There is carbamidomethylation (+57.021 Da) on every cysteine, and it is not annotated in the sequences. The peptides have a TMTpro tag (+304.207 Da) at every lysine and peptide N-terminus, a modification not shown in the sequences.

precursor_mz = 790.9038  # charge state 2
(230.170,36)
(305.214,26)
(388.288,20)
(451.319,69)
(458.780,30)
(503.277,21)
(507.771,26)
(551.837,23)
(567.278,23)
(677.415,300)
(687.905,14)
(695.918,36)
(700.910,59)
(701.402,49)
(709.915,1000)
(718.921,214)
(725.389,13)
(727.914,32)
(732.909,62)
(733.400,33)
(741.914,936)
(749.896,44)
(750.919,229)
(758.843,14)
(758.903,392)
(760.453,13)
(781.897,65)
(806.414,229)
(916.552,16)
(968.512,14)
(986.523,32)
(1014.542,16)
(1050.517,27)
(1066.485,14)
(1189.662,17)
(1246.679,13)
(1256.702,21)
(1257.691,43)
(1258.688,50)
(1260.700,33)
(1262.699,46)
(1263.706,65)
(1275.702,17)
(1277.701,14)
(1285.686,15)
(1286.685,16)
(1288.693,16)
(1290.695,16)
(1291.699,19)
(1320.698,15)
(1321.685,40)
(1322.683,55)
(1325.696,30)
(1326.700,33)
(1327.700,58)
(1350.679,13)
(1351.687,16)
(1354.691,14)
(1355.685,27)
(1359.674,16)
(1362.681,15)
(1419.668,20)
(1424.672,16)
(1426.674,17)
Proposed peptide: M[Oxidation]DRT[Phospho]PEK
Conf.: confident
Modifications: oxidation on M1 and phosphorylation on T4
Elemental formula: C51[13C]14H112N13[15N]4O23PS
Calculated mass: 1579.7926 Da
Mass error: +0.3 ppm
Share of listed intensity explained: 44%
Backbone bonds with an ion: 3 of 6
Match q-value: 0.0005
Order not fixed by the main ion series: M1-D2, R3-T4, P5-E6
Fragment matches: [(451.32, "y1"), (677.42, "y3"), (1014.54, "y5"), (507.77, "y5 2+"), (567.28, "b2"), (760.45, "y4-H3PO4"), (916.55, "y5-H3PO4"), (458.78, "y5-H3PO4 2+"), (503.28, "b2-CH4SO"), (806.41, "b4-H3PO4"), (1066.49, "b6-CH4SO"), (741.91, "p-H3PO4 2+"), (758.90, "p-CH4SO 2+"), (781.90, "p-H2O 2+"), (305.21, "cleaved tag")]

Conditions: This sample is of Homo sapiens origin. Sample details: run type: fraction series; extract: Fe-NTA phosphopeptide enrichment; fraction: 23. Digestion: trypsin. Instrument: Orbitrap Ascend; fragmentation: HCD.